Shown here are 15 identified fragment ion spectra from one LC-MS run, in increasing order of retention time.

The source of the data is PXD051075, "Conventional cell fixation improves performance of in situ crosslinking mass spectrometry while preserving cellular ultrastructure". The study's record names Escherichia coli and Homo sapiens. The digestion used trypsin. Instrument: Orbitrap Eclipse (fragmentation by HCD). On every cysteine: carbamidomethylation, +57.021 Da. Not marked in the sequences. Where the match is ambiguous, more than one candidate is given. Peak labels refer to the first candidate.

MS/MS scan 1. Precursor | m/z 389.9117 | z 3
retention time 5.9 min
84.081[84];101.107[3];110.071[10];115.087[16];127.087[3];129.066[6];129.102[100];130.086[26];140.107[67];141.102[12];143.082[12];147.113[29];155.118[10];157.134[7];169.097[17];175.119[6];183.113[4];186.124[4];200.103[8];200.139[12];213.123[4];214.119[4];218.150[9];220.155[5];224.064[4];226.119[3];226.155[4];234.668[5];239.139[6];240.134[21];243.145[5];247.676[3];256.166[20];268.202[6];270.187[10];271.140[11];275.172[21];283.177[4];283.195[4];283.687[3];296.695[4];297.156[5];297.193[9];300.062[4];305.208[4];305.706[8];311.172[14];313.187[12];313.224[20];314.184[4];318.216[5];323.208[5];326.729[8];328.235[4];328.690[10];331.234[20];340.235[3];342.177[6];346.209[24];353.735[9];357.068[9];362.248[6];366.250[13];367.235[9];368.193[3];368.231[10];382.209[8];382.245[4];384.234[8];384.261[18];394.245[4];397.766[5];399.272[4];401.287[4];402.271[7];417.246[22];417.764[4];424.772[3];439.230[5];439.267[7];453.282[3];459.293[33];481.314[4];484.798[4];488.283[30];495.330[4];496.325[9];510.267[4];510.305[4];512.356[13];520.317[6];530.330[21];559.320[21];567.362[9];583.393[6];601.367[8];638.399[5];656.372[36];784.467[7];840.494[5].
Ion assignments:
147.113 → y1 +K
218.150 → y2 +A
331.234 → y3 +L
402.271 → y4 +A
520.317 → y10^2
129.102 → b2^2 +KK
130.086 → y1-NH3
200.139 → y2-H2O
313.224 → y3-H2O
384.261 → y4-H2O
101.107 → a1
384.234 → prec-NH3^3
84.081 → K-NH3 immonium
110.071 → H immonium
Putative IDs:
* KKVHSVSALAK (99%)
Intensity explained: 30%; Bonds covered: 6 of 10

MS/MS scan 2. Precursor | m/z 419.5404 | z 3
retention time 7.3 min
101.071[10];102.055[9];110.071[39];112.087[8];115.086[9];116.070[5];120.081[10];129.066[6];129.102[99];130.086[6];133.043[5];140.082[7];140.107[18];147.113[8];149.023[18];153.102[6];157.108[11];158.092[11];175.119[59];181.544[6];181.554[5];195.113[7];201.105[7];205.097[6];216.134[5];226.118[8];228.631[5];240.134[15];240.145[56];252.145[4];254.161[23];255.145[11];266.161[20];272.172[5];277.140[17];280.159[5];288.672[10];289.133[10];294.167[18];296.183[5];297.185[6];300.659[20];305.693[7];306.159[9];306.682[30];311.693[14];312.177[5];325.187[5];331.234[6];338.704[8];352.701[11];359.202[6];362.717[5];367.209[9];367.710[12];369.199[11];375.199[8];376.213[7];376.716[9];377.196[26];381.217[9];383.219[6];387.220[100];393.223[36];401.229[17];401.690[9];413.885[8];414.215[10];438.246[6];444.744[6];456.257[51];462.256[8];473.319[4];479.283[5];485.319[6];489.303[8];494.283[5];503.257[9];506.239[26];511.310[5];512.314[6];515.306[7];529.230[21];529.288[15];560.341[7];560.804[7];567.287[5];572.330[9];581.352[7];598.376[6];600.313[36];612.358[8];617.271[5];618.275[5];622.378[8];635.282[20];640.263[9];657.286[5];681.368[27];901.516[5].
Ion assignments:
175.119 → y1 +R
312.177 → y2 +H
369.199 → y3 +G
529.230 → y4 +C
657.286 → y5 +Q
254.161 → b2 +RP
401.229 → b3 +F
529.288 → b4 +Q
157.108 → y1-H2O
158.092 → y1-NH3
640.263 → y5-NH3
383.219 → b3-H2O
101.071 → Q immonium
110.071 → H immonium
112.087 → R-NH3 immonium
120.081 → F immonium
133.043 → C(cam) immonium
Putative IDs:
* RPFQAQCGHR (99%)
Intensity explained: 20%; Bonds covered: 8 of 9
Probably co-isolated: HRISKEEAMR (3+), giving b2 294.167, y2 306.159, y3 377.196, b4 494.283, y4 506.239, b5 622.378, y5 635.282

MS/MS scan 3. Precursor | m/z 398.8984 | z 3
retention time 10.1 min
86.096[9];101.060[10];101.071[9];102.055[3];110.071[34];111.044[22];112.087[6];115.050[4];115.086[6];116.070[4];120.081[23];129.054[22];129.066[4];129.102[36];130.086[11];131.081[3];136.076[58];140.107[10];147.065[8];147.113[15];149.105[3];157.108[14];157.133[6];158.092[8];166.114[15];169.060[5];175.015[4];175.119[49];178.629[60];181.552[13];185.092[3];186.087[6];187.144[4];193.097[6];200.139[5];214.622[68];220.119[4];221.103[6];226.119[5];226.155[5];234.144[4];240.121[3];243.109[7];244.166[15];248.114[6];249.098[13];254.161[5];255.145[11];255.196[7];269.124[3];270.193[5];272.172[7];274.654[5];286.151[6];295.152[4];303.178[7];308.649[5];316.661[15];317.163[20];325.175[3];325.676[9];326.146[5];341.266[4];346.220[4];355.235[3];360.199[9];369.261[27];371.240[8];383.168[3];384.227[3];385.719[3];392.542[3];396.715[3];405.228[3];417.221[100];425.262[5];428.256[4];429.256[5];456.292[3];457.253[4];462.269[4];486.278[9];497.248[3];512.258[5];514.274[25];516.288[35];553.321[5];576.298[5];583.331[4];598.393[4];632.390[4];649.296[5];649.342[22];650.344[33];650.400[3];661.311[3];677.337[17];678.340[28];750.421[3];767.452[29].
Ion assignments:
175.119 → y1 +R
425.262 → y3 +HL
583.331 → y5 +TG
767.452 → y7 +AL
384.227 → y7^2
157.108 → b2^2 +RR
214.622 → b3^2 +D
385.719 → b7^2
158.092 → y1-NH3
270.193 → y2-H2O
750.421 → y7-NH3
86.096 → L/I immonium
110.071 → H immonium
112.087 → R-NH3 immonium
Putative IDs:
* RRDALTGHLR (90%)
Intensity explained: 20%; Bonds covered: 5 of 9

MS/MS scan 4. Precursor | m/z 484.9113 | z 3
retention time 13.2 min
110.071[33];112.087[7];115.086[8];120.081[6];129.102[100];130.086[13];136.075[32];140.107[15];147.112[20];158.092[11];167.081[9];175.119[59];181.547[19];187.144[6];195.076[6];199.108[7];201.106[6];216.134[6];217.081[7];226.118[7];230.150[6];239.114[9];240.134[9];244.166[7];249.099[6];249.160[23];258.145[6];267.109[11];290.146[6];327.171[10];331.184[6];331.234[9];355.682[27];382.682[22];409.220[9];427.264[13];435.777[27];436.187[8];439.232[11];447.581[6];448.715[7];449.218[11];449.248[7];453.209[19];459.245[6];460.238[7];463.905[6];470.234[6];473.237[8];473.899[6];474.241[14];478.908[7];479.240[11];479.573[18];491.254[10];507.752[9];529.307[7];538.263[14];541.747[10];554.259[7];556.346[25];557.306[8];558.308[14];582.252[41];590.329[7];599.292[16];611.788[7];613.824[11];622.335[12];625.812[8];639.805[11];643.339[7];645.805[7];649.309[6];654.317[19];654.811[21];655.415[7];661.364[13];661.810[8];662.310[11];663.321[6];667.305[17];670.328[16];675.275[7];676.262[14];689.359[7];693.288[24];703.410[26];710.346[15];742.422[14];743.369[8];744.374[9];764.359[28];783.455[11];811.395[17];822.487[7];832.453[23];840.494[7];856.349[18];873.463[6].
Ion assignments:
175.119 → y1 +R
439.232 → y3 +TY
554.259 → y4 +D
355.682 → y5^2 +R
448.715 → y7^2 +AD
541.747 → y9^2 +GE
670.328 → y11^2 +TR
557.306 → b5
743.369 → b7 +AD
507.752 → b9^2 +RD
639.805 → b11^2 +TY
158.092 → y1-NH3
661.810 → y11-NH3^2
187.144 → a2
529.307 → a5
478.908 → prec-H2O^3
479.240 → prec-NH3^3
112.087 → R-NH3 immonium
136.075 → Y immonium
479.573 → prec-NH3^3+i
662.310 → y11-NH3^2+i
Putative IDs:
* LTRGEADRDTYR (99%)
Intensity explained: 22%; Bonds covered: 7 of 11

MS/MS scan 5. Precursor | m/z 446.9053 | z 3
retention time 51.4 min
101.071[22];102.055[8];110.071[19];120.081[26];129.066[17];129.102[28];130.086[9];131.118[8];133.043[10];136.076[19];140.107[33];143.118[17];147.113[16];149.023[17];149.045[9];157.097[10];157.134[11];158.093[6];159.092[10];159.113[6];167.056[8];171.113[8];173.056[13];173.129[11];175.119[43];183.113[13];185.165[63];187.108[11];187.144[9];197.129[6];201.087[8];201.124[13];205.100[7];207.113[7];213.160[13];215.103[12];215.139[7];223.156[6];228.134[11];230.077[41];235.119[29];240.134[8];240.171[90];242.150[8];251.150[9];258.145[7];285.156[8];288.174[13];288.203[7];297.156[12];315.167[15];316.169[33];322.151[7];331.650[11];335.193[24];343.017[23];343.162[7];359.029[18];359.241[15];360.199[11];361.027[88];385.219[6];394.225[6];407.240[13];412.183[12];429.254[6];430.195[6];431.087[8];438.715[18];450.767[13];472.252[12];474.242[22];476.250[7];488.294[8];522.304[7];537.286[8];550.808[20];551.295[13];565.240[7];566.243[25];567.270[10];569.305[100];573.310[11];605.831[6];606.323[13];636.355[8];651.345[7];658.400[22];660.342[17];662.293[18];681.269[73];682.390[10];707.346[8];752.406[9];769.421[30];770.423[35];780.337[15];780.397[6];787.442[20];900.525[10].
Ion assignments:
147.113 → y1 +K
335.193 → y3 +ST
472.252 → y4 +H
569.305 → y5 +P
285.156 → y5^2
682.390 → y6 +I
769.421 → y7 +S
605.831 → y12^2
129.066 → b2 +GA
228.134 → b3 +V
343.162 → b4 +D
129.102 → y1-H2O
130.086 → y1-NH3
551.295 → y5-H2O
101.071 → a2
315.167 → a4
110.071 → H immonium
Putative IDs:
* GAVDGGLSIPHSTK (99%)
Intensity explained: 20%; Bonds covered: 9 of 13

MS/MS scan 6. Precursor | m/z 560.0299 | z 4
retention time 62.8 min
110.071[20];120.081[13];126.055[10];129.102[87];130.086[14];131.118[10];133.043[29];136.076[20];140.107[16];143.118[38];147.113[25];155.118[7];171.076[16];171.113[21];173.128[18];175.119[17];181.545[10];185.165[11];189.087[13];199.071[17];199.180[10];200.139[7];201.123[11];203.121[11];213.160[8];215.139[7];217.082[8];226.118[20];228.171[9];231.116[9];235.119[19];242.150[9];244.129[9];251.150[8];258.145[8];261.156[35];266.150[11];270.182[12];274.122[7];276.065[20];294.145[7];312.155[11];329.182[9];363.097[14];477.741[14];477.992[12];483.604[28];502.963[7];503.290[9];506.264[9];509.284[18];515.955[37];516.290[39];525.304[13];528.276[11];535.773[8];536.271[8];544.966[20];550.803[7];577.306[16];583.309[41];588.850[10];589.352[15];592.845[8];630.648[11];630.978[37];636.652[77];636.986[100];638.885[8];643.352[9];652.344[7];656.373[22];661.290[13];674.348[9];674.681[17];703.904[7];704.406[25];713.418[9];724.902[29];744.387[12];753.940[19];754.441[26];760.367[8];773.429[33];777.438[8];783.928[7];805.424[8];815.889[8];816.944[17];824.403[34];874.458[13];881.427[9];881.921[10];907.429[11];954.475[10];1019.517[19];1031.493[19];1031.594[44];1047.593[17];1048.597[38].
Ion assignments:
147.113 → y1 +K
261.156 → y2 +N
713.418 → y6
656.373 → y11^2
724.902 → y12^2 +H
483.604 → y12^3
773.429 → y13^2 +P
515.955 → y13^3
816.944 → y14^2 +S
544.966 → y14^3
874.458 → y15^2 +D
583.309 → y15^3
954.475 → y16^2 +C
636.652 → y16^3
477.741 → y16^4
674.348 → y17^3 +L
217.082 → b2 +ES
129.102 → y1-H2O
130.086 → y1-NH3
244.129 → y2-NH3
199.071 → b2-H2O
312.155 → b3-H2O
189.087 → a2
363.097 → int(CDS)
110.071 → H immonium
133.043 → C(cam) immonium
477.992 → y16^4+i
516.290 → y13^3+i
636.986 → y16^3+i
674.681 → y17^3+i
Putative IDs:
* ESLCDSPHQNLSRPLLENK (99%)
Intensity explained: 46%; Bonds covered: 10 of 18

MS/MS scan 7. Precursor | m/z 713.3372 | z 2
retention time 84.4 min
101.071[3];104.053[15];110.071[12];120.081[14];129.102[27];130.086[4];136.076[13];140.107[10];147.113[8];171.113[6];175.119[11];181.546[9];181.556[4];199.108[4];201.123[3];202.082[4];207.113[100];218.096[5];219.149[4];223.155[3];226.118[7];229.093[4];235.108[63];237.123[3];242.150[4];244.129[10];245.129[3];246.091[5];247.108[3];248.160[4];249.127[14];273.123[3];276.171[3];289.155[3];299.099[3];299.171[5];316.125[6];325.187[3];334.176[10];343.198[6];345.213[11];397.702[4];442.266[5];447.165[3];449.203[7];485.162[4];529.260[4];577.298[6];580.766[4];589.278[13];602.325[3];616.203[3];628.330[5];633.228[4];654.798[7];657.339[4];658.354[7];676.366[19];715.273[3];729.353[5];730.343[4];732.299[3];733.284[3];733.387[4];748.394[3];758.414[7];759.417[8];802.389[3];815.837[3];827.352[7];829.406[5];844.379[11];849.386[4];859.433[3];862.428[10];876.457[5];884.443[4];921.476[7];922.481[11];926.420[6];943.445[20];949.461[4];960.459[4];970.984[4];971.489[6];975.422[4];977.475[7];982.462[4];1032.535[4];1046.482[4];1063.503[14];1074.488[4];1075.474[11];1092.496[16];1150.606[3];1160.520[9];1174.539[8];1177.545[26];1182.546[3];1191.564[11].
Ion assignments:
249.127 → y2 +MV
977.475 → y9
1092.496 → y10 +D
1191.564 → y11 +V
235.108 → b2 +SF
334.176 → b3 +V
449.203 → b4 +D
577.298 → b5 +K
676.366 → b6 +V
733.387 → b7 +G
862.428 → b8 +E
949.461 → b9 +S
1063.503 → b10 +N
1177.545 → b11 +N
589.278 → b11^2
654.798 → b12^2 +M
732.299 → y7-H2O
733.284 → y7-NH3
1074.488 → y10-H2O
1075.474 → y10-NH3
1174.539 → y11-NH3
658.354 → b6-H2O
1046.482 → b10-NH3
1160.520 → b11-NH3
580.766 → b11-NH3^2
207.113 → a2
202.082 → int(SN)
218.096 → int(NM-CO)
229.093 → int(NN)
244.129 → int(DK)
246.091 → int(NM)
316.125 → int(SNN)
343.198 → int(VDK)
442.266 → int(VDKV)
447.165 → int(SNNM)
104.053 → M immonium
120.081 → F immonium
Putative IDs:
* SFVDKVGESNNMV (99%)
Intensity explained: 56%; Bonds covered: 11 of 12

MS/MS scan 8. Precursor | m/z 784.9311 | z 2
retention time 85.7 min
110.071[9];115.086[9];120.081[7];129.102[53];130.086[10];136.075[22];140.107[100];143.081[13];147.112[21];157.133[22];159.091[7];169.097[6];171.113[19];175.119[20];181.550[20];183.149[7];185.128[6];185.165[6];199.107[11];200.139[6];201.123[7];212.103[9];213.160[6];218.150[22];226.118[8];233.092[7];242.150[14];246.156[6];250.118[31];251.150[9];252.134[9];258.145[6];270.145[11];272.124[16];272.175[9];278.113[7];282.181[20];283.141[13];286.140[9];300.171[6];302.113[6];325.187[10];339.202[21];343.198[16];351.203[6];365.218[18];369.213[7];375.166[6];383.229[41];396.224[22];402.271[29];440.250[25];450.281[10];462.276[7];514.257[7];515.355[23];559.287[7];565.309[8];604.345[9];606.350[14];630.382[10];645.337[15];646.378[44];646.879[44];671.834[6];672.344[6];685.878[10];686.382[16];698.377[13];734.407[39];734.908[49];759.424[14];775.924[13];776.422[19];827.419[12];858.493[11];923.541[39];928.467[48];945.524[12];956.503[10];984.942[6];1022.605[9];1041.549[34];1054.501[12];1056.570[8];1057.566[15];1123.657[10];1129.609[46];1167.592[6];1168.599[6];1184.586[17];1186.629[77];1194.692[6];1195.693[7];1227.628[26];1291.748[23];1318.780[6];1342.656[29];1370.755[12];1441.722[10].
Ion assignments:
175.119 → y1 +R
923.541 → y9
462.276 → y9^2
1022.605 → y10 +V
1123.657 → y11 +T
1194.692 → y12 +A
1291.748 → y13 +P
646.378 → y13^2
278.113 → b2 +NY
375.166 → b3 +P
250.118 → a2
775.924 → prec-H2O^2
776.422 → prec-NH3^2
110.071 → H immonium
136.075 → Y immonium
646.879 → y13^2+i
1195.693 → y12+i
Putative IDs:
* NYPATVHGALLSGLR (90%)
Intensity explained: 19%; Bonds covered: 6 of 14

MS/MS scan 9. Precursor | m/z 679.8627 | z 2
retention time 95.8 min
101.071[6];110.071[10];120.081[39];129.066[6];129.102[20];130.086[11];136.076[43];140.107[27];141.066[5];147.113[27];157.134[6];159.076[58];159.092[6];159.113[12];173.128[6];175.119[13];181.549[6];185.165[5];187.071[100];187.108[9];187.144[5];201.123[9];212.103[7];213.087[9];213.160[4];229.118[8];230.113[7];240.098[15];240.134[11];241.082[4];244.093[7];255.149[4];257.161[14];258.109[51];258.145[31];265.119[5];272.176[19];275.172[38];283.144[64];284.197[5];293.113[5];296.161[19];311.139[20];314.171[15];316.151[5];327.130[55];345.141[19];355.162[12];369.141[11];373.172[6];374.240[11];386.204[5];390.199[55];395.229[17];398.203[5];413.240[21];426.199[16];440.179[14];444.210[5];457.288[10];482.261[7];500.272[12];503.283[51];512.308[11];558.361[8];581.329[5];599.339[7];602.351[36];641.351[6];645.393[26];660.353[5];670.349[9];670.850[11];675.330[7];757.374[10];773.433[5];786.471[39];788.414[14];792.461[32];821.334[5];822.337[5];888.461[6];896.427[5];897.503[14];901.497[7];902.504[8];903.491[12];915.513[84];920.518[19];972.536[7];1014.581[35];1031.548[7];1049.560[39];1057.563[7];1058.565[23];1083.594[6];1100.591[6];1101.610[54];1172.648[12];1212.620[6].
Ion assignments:
147.113 → y1 +K
558.361 → y5
786.471 → y7 +DL
915.513 → y8 +E
258.145 → b2 +KE
444.210 → b4 +GE
1212.620 → b11
129.102 → y1-H2O
130.086 → y1-NH3
897.503 → y8-H2O
240.134 → b2-H2O
426.199 → b4-H2O
670.850 → prec-H2O^2
101.071 → Q immonium
Putative IDs:
* KEGEEDLQGIIK (90%)
Intensity explained: 17%; Bonds covered: 5 of 11

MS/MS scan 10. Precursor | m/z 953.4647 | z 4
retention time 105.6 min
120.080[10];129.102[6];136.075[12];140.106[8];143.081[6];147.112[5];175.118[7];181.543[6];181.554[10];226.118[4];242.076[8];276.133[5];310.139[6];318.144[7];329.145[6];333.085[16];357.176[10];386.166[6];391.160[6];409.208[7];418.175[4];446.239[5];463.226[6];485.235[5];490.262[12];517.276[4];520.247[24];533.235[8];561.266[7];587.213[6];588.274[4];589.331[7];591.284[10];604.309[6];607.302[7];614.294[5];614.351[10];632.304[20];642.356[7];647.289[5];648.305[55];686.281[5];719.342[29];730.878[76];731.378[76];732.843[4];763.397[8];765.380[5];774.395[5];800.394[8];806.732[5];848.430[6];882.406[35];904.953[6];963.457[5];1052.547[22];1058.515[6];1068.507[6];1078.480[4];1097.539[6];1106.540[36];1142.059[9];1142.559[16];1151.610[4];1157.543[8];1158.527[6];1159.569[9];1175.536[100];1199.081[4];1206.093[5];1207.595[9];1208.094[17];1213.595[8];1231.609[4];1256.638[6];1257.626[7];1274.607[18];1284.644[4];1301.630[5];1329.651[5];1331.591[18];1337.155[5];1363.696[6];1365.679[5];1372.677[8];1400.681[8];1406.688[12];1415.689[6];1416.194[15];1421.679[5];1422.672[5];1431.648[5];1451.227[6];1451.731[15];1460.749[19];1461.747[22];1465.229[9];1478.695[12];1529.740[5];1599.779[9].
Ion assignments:
175.118 → y1 +R
463.226 → y5
520.247 → y6 +G
591.284 → y7 +A
648.305 → y8 +G
719.342 → y9 +A
882.406 → y10 +Y
1068.507 → y12 +SV
1106.540 → y24^2
1142.059 → y25^2 +A
1206.093 → y26^2 +Q
1400.681 → b13
1599.779 → b15 +QA
800.394 → b15^2
1257.626 → b24^2
1415.689 → b28^2
1465.229 → b29^2 +V
963.457 → y11-H2O
561.266 → y13-H2O^2
1097.539 → y24-H2O^2
318.144 → b3-H2O
1406.688 → b28-H2O^2
1372.677 → a13
120.080 → F immonium
136.075 → Y immonium
1142.559 → y25^2+i
1416.194 → b28^2+i
Putative IDs:
* STFSTNYRSLGSVQAPSYGARPVSSAASVYAGAGGSGSR (90%)
Intensity explained: 32%; Bonds covered: 13 of 38

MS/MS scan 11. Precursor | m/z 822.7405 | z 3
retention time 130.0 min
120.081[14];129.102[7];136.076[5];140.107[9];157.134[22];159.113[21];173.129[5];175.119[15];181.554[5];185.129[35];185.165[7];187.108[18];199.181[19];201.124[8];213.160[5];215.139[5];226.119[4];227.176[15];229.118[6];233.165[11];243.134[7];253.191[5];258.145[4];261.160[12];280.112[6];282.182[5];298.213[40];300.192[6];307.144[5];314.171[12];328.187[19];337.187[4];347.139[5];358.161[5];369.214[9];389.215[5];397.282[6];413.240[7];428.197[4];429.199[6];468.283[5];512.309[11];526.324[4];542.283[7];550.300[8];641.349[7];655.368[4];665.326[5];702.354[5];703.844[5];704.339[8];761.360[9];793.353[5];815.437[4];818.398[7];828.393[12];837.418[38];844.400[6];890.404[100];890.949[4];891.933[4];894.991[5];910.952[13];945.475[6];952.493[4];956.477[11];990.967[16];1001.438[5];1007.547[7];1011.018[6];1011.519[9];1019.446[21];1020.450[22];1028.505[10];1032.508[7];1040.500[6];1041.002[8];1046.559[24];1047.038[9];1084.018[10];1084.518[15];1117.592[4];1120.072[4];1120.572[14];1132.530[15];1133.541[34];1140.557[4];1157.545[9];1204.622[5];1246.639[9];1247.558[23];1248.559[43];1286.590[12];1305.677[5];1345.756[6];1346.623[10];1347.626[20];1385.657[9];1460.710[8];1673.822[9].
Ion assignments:
945.475 → y8
1032.508 → y9 +S
1246.639 → y11 +LT
1673.822 → y15
837.418 → y15^2
910.952 → y16^2 +F
990.967 → y17^2 +C
1040.500 → y18^2 +V
1084.018 → y19^2 +S
1140.557 → y20^2 +L
187.108 → b2 +SV
300.192 → b3 +L
129.102 → y1-H2O
282.182 → b3-H2O
369.214 → b4-H2O
468.283 → b5-H2O
159.113 → a2
347.139 → int(SVC)
428.197 → int(PGCL)
120.081 → F immonium
1041.002 → y18^2+i
1084.518 → y19^2+i
Putative IDs:
* SVLSVCFPGCLLTSGEAEQQRK (90%)
Intensity explained: 21%; Bonds covered: 9 of 21
Probably co-isolated: IFVEESIYDEFVR (2+), giving y1 175.119, b2 261.160, y4 550.300, y5 665.326, y6 828.393, y8 1028.505, y9 1157.545, y10 1286.590, y11 1385.657

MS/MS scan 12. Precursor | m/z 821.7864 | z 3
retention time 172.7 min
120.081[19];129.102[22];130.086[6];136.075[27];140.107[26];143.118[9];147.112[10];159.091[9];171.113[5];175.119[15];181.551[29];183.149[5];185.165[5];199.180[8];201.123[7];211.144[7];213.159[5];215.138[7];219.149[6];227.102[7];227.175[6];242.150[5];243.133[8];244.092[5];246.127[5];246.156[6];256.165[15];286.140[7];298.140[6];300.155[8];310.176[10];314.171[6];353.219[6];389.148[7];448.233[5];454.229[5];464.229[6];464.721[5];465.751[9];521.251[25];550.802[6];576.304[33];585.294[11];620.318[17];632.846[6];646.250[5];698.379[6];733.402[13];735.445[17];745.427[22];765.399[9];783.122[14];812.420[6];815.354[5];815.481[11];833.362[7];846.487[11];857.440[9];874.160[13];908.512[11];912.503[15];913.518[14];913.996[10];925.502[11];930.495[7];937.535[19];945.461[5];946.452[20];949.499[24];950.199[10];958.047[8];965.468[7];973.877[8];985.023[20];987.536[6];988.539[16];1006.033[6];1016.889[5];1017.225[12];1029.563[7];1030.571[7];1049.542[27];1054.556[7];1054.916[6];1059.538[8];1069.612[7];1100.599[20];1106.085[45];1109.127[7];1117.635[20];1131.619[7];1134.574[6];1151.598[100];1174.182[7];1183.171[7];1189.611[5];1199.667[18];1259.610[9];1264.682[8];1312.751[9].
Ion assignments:
175.119 → y1 +R
448.233 → y3 +CL
585.294 → y4 +H
698.379 → y5 +I
812.420 → y6 +N
925.502 → y7 +L
1151.598 → y9 +PE
576.304 → y9^2
1264.682 → y10 +I
632.846 → y10^2
171.113 → b2 +GL
937.535 → b9
1100.599 → b10 +Y
550.802 → b10^2
1199.667 → b11 +V
1312.751 → b12 +I
1134.574 → y9-NH3
143.118 → a2
300.155 → int(DAL)
314.171 → int(ALE)
454.229 → int(PELN)
136.075 → Y immonium
Putative IDs:
* GLPLKDALEYVIPELNIHCLR (99%)
Intensity explained: 29%; Bonds covered: 11 of 20

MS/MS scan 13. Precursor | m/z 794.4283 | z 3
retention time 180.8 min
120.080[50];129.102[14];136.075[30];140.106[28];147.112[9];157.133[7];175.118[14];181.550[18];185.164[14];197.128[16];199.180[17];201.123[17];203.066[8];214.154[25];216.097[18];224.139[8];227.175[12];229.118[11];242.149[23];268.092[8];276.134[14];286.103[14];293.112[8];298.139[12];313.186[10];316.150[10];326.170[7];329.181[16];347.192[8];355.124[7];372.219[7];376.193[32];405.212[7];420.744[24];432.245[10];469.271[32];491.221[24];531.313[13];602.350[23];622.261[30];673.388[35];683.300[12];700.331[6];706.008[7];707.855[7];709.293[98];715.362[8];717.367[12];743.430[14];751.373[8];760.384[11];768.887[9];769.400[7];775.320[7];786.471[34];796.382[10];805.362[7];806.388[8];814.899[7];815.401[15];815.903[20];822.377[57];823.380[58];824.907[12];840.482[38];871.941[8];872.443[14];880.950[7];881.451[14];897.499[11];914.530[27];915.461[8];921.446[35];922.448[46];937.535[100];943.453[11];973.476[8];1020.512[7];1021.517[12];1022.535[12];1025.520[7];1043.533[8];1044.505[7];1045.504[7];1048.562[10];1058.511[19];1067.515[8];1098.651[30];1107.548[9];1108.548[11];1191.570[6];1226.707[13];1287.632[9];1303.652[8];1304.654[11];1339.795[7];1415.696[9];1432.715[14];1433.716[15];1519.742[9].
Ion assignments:
147.112 → y1 +K
432.245 → y4 +PTS
743.430 → y7 +PLT
372.219 → y7^2
840.482 → y8 +P
420.744 → y8^2
937.535 → y9 +P
469.271 → y9^2
227.175 → b2 +LL
129.102 → y1-H2O
1048.562 → y10-NH3
199.180 → a2
326.170 → int(PID)
120.080 → F immonium
Putative IDs:
* LLPIDGANDLFFQPPPLTPTSK (90%)
Intensity explained: 20%; Bonds covered: 6 of 21
Probably co-isolated: QLYEEEIRELQSQISDTSVVLSMDNSR (4+), giving y1 175.118, b2 242.149, y3 376.193, b3 405.212, y4 491.221, y5 622.261, y6 709.293, y7 822.377, y8 921.446, y9 1020.512, y10 1107.548, b10 1303.652

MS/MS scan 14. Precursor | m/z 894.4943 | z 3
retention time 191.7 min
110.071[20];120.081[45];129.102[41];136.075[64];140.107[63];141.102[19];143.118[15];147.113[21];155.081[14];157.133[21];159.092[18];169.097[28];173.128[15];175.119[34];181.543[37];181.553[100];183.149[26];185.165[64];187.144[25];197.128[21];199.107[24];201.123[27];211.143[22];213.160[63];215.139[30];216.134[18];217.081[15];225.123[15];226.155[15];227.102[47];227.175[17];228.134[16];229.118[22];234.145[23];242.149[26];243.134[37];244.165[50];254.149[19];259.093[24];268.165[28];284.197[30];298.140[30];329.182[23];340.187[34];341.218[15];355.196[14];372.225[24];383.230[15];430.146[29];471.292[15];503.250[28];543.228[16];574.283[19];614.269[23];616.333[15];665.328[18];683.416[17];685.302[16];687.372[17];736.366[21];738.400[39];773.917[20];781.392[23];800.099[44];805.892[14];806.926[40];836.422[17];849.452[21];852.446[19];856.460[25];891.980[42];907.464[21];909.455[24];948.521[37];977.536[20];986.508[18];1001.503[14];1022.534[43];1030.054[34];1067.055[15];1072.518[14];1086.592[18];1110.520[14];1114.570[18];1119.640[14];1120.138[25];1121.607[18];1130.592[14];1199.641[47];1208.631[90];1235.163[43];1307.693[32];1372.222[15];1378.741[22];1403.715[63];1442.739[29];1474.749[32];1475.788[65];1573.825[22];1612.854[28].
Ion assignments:
147.113 → y1 +K
234.145 → y2 +S
665.328 → y6
736.366 → y7 +A
849.452 → y8 +L
986.508 → y9 +H
1114.570 → y10 +Q
1442.739 → y14
1612.854 → y16 +GI
806.926 → y16^2
856.460 → y17^2 +V
891.980 → y18^2 +A
948.521 → y19^2 +I
1030.054 → y20^2 +Y
1086.592 → y21^2 +L
1199.641 → y23^2 +PE
800.099 → y23^3
1235.163 → y24^2 +A
213.160 → b2 +IV
284.197 → b3 +A
129.102 → y1-H2O
216.134 → y2-H2O
185.165 → a2
228.134 → int(AVG)
242.149 → int(GAI)
268.165 → int(VAP)
298.140 → int(APE)
329.182 → int(ISGA)
340.187 → int(PEL)
341.218 → int(IAVG)
503.250 → int(PELY)
616.333 → int(PELYI)
687.372 → int(PELYIA)
110.071 → H immonium
136.075 → Y immonium
Putative IDs:
* IVAPELYIAVGISGAIQHLAGMKDSK (99%)
Intensity explained: 38%; Bonds covered: 16 of 25

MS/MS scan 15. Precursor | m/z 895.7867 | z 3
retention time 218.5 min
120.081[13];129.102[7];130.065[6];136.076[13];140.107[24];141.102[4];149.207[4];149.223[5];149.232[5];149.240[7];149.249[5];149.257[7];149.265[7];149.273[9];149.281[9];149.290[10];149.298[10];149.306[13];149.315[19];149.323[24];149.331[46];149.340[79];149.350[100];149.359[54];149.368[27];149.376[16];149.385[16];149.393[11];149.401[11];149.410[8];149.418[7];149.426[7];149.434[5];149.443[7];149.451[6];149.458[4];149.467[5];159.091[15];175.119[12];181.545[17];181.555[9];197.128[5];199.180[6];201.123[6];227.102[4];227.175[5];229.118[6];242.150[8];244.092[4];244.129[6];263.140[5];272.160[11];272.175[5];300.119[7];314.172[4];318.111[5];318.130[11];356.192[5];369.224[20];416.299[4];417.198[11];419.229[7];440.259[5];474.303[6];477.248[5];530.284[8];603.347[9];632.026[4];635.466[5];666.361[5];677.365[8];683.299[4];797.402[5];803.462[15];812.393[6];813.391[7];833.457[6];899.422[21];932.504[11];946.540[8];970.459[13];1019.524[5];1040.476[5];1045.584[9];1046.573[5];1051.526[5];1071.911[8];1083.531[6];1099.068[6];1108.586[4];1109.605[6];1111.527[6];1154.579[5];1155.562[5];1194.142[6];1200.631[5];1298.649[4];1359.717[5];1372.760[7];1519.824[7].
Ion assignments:
175.119 → y1 +R
272.175 → y2 +P
369.224 → y3 +P
440.259 → y4 +A
812.393 → y8
899.422 → y9 +S
970.459 → y10 +A
1083.531 → y11 +L
1154.579 → y12 +A
136.076 → Y immonium
159.091 → W immonium
Putative IDs:
* WGLPLMALGTAAYWALASGADEAPPR (90%)
Intensity explained: 11%; Bonds covered: 9 of 25